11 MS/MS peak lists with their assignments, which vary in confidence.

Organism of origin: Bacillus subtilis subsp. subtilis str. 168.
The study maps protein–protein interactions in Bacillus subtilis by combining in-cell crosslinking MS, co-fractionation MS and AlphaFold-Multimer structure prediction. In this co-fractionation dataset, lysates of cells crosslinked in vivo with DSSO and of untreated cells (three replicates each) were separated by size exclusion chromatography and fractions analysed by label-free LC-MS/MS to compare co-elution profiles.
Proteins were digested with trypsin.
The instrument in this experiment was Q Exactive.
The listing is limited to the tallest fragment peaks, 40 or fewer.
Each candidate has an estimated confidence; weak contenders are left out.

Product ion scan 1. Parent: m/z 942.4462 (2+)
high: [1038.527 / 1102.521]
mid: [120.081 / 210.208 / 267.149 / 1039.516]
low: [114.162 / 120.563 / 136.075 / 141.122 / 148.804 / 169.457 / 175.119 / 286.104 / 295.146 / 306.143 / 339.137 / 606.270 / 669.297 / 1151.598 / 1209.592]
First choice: FFTDSALPEESPQM(+15.99)LR - 90%
Species: Bacillus subtilis
Measured neutral mass: 1882.878 Da
Identified fragments: 1102.521 y(9)+ | 1038.527 y(9)-CH4SO+ | 120.081 imm. F | 267.149 a(2)+ | 295.146 b(2)+ | 175.119 y(1)+ | 669.297 b(6)+

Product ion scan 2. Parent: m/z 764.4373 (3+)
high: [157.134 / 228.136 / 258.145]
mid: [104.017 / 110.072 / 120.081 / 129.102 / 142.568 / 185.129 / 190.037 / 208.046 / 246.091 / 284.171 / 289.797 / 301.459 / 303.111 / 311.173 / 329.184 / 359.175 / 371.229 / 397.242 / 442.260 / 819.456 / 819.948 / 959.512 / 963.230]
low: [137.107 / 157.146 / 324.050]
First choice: ALSGLIVPTEGSITIKGEQLHK - 60%
Measured neutral mass: 2290.290 Da
Identified fragments: 157.134 a(2)+ | 258.145 int(LSG) | 185.129 b(2)+ | 110.072 imm. H | 442.260 b(5)+ | 311.173 b(4)-H2O+ | 329.184 b(4)+ | 371.229 int(LSGL) | 129.102 y(1)-H2O+ | 819.456 y(15)++ | 284.171 y(2)+

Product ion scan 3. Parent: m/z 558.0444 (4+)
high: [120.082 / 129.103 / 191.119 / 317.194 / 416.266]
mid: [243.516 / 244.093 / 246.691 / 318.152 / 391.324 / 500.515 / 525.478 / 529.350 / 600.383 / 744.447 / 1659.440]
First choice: TPGFSGADLENLLNEAALVAAR - 60%
Measured neutral mass: 2228.148 Da
Identified fragments: 120.082 imm. F | 317.194 y(3)+ | 416.266 y(4)+ | 529.350 y(5)+ | 244.093 int(EN) | 600.383 y(6)+

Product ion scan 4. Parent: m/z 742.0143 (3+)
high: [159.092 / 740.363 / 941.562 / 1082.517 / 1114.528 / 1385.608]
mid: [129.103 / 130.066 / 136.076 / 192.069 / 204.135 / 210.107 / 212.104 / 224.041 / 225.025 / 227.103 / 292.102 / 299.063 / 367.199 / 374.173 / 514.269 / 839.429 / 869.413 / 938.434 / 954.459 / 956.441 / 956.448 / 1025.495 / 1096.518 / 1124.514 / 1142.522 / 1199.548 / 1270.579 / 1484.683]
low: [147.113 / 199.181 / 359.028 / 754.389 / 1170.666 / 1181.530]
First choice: AGRKPEDDSWGADVPEFYGK - 99%
Species: Bacillus subtilis
Measured neutral mass: 2223.021 Da
Identified fragments: 740.363 y(6)+ | 1385.608 b(13)+ | 1114.528 a(10)+ | 159.092 imm. W | 1082.517 y(10)+ | 869.413 b(8)+ | 129.103 y(1)-H2O+ | 204.135 y(2)+ | 1142.522 b(10)+ | 367.199 y(3)+ | 136.076 imm. Y | 839.429 y(7)+ | 954.459 y(8)+ | 514.269 y(4)+ | 956.441 b(9)+ | 227.103 int(PE) | 1025.495 y(9)+ | 1199.548 b(11)+ | 938.434 b(9)-H2O+ | 374.173 int(PEF) | 1484.683 b(14)+ | 1270.579 b(12)+ | 1124.514 b(10)-H2O+ | 1181.530 b(11)-H2O+ | 147.113 y(1)+ | 754.389 b(7)+

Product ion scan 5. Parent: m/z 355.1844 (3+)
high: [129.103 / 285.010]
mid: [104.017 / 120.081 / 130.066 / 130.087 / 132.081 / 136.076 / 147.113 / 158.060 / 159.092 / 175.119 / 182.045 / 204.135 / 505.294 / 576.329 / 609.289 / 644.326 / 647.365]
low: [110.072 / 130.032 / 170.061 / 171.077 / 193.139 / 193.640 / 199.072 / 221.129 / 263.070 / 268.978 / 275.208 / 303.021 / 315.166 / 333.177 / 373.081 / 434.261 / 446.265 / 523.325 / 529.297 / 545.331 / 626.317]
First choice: C[+71.0371]ELAAAMKR - 90%
Species: Gallus gallus
Measured neutral mass: 1062.531 Da
Identified fragments: 576.329 y(5)+ | 175.119 y(1)+ | 647.365 y(6)+ | 505.294 y(4)+ | 434.261 y(3)+

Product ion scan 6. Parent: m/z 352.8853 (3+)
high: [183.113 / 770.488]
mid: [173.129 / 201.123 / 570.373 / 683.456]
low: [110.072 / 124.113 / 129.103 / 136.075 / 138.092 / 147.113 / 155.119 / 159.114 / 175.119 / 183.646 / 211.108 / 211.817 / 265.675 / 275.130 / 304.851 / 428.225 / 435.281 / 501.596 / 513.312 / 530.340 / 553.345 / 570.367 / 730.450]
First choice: KLQDLNVVK - 75%
Measured neutral mass: 1055.634 Da
Identified fragments: 173.129 y(3)++ | 129.103 y(1)-H2O+ | 147.113 y(1)+

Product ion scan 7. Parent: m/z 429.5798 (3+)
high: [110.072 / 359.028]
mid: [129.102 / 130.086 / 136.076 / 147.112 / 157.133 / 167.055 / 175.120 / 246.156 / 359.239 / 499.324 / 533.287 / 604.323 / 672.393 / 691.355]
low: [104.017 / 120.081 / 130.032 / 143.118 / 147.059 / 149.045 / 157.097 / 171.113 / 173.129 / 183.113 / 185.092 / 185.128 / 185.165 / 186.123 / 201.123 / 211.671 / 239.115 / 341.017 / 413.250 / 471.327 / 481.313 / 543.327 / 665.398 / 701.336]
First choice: KIGLSPSAC[+71.0371]LAR - 90%
Species: Bacillus subtilis
Measured neutral mass: 1285.718 Da
Identified fragments: 533.287 y(4)+ | 604.323 y(5)+ | 175.120 y(1)+ | 499.324 b(5)+ | 359.239 y(3)+ | 691.355 y(6)+ | 246.156 y(2)+ | 481.313 b(5)-H2O+ | 665.398 b(7)-H2O+ | 471.327 a(5)+

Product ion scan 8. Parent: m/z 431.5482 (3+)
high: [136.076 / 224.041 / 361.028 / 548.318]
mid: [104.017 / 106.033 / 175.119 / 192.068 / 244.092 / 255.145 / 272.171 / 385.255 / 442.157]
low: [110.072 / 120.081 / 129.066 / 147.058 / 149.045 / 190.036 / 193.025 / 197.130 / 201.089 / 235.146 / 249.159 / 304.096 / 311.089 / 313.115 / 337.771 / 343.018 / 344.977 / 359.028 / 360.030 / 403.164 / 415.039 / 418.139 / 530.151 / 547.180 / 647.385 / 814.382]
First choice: DQC[+71.0371]EVVYLPR - 90%
Species: Bacillus subtilis
Measured neutral mass: 1291.623 Da
Identified fragments: 548.318 y(4)+ | 136.076 imm. Y | 272.171 y(2)+ | 175.119 y(1)+ | 255.145 y(2)-NH3+ | 385.255 y(3)+ | 244.092 b(2)+ | 647.385 y(5)+ | 403.164 int(C[+71.0371]EV) | 304.096 int(C[+71.0371]E) | 547.180 b(4)+ | 418.139 b(3)+ | 530.151 b(4)-NH3+

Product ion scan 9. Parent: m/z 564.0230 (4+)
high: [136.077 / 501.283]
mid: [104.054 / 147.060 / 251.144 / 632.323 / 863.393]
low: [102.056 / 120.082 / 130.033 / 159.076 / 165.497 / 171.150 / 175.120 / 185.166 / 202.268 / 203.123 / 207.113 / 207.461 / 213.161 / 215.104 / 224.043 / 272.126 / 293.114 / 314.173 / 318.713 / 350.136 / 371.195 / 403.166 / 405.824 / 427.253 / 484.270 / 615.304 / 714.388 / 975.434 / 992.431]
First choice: MVDGVVLVVDAYEGC[+71.0371]MPQTR - 90%
Species: Bacillus subtilis
Measured neutral mass: 2252.063 Da
Identified fragments: 501.283 y(4)+ | 136.077 imm. Y | 863.393 y(7)+ | 104.054 imm. M | 632.323 y(5)+ | 251.144 y(4)++ | 714.388 b(7)+ | 371.195 int(VDGV) | 175.120 y(1)+ | 992.431 y(8)+ | 203.123 a(2)+ | 272.126 int(VDG) | 293.114 int(YE) | 213.161 int(VL) | 185.166 int(VL-CO) | 102.056 imm. E | 350.136 int(DAY) | 403.166 b(4)+ | 215.104 int(VD) | 314.173 int(VVD)

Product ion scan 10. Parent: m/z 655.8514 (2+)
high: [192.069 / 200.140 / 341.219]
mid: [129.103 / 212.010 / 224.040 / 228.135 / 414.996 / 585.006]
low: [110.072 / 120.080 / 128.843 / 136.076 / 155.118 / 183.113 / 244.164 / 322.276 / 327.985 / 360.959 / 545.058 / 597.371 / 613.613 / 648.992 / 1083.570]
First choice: NIEEDLAGKPPK - 90%
Species: Bacillus subtilis
Measured neutral mass: 1309.688 Da
Identified fragments: 200.140 a(2)+ | 341.219 y(3)+ | 228.135 b(2)+ | 129.103 y(1)-H2O+ | 244.164 y(2)+ | 1083.570 y(10)+ | 597.371 y(6)+

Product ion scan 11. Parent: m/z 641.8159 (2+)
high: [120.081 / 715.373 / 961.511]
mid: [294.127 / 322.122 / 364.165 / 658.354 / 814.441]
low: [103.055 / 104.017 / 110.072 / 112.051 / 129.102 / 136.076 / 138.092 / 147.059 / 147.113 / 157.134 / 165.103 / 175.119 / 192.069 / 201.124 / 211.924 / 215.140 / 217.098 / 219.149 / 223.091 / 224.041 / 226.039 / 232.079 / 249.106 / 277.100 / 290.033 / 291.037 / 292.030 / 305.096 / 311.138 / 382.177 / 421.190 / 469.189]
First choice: FC[+71.0371]FVGPSLGER - 90%
Species: Bacillus subtilis
Measured neutral mass: 1281.617 Da
Identified fragments: 120.081 imm. F | 961.511 y(9)+ | 715.373 y(7)+ | 294.127 a(2)+ | 814.441 y(8)+ | 322.122 b(2)+ | 658.354 y(6)+ | 175.119 y(1)+ | 469.189 b(3)+ | 421.190 int(C[+71.0371]FV) | 201.124 int(SL)